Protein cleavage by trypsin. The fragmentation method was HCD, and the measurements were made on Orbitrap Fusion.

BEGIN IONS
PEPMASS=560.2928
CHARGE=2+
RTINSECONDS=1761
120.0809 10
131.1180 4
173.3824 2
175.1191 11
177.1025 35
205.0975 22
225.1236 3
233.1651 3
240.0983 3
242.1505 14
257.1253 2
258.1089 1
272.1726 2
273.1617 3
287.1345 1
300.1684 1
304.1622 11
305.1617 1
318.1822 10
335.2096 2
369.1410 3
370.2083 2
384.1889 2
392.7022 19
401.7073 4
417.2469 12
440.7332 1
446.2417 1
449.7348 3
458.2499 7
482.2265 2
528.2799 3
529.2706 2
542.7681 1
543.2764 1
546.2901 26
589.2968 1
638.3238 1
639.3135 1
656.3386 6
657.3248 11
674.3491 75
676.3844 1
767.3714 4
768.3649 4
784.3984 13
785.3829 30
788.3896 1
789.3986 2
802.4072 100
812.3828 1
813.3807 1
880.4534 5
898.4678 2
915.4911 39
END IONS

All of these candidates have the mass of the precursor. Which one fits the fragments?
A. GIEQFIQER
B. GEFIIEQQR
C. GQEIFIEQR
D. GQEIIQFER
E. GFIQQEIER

E
Matched b and y ions by option: 2 for A, 1 for B, 1 for C, 2 for D and 12 for E.

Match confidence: almost certain
Interpreted peaks: [(120.0809, "immonium F"), (175.1191, "y1"), (177.1025, "a2"), (205.0975, "b2"), (240.0983, "QE-18 internal"), (242.1505, "IQ internal"), (257.1253, "QQ internal"), (258.1089, "QE internal"), (287.1345, "y2-17"), (300.1684, "b3-18"), (304.1622, "y2"), (318.1822, "b3"), (370.2083, "IQQ internal"), (392.7022, "y6-18^2"), (401.7073, "y6^2"), (417.2469, "y3"), (446.2417, "b4"), (449.7348, "y7-17^2"), (458.2499, "y7^2"), (528.2799, "y4-18"), (546.2901, "y4"), (656.3386, "y5-18"), (657.3248, "y5-17"), (674.3491, "y5"), (784.3984, "y6-18"), (785.3829, "y6-17"), (802.4072, "y6"), (898.4678, "y7-17"), (915.4911, "y7")]